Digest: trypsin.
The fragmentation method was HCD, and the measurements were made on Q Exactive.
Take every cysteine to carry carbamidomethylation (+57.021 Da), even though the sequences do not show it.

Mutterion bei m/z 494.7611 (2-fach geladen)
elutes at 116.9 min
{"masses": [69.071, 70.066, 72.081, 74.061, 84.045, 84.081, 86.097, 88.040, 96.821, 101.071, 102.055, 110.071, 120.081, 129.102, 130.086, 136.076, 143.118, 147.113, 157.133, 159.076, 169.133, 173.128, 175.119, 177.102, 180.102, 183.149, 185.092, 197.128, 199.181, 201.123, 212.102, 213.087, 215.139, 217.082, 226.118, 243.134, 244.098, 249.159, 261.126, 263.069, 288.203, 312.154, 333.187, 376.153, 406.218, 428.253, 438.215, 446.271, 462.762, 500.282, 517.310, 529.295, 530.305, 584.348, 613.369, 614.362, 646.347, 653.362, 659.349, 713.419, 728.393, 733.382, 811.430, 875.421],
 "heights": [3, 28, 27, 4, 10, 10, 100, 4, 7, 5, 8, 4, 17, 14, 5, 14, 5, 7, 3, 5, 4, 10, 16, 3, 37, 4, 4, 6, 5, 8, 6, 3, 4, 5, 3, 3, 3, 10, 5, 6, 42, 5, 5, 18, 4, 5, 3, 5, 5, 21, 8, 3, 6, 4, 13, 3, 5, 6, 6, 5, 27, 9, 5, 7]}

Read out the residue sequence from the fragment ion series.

The precursor at m/z 494.7611, charge 2+, has a neutral mass of 987.508 Da.

The y series is read from the C-terminus and starts from water plus a proton (19.018):
y1 175.119: +156.101 = R
y2 288.203: +113.084 = L/I
y4 500.282: +212.079 = possibly D + P (order not shown)
y5 613.369: +113.087 = L/I
y6 728.393: +115.024 = D
y7 875.421: +147.028 = M(+15.99)
Going from the last y ion to the whole peptide (MH+): 113.09 = L/I

The b ions, taken from the N-terminus, build up from a proton (1.007):
b2 261.126: +260.119 = possibly L/I + M(+15.99), or P + Y (order not shown)
b3 376.153: +115.027 = D

Together the steps give LM[+15.9949]DL<gap 212.079>LR, with each open stretch written as its mass. Leu and Ile weigh the same, so both are written L.

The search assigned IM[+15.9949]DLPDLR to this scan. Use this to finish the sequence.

The gap of 212.079 is PD, calculated 212.080.
Peptide mass: 987.506 Da (calculated).

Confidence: 0.99
Interpreted peaks: [(70.07, "P immonium"), (86.10, "L/I immonium"), (88.04, "D immonium"), (175.12, "y1"), (185.09, "int PD-28"), (197.13, "b2-64"), (213.09, "int PD"), (261.13, "b2"), (263.07, "int M[+15.9949]D"), (288.20, "y2"), (312.15, "b3-64"), (376.15, "b3"), (406.22, "y7-64(2+)"), (438.22, "y7(2+)"), (462.76, "p-64(2+)"), (500.28, "y4"), (613.37, "y5"), (728.39, "y6"), (811.43, "y7-64"), (875.42, "y7")]
Looks chimeric with: KGELPQVSEALASR, 3+, precursor 495.61. Ions: y3 333.19, b4 428.25, y4 446.27, y5 517.31, y6 646.35, b6 653.36, y7 733.38